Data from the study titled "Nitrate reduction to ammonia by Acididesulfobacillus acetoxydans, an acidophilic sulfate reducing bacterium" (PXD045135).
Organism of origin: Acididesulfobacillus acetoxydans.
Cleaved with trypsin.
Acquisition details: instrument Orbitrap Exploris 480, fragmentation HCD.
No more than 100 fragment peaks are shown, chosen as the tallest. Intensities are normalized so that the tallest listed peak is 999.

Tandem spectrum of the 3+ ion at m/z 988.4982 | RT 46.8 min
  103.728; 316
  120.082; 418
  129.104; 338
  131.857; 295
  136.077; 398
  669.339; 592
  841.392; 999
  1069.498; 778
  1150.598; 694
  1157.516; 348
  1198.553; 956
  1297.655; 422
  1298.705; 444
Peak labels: 120.08 imm F; 136.08 imm Y; 669.34 y5; 841.39 y7; 1069.50 y9; 1150.60 b11; 1198.55 y10; 1297.66 b12
Proposed peptides:
  IEVSAGHPYPVFLGANLEDLGDYMLSR: 60%
Observed mass: 2962.473 Da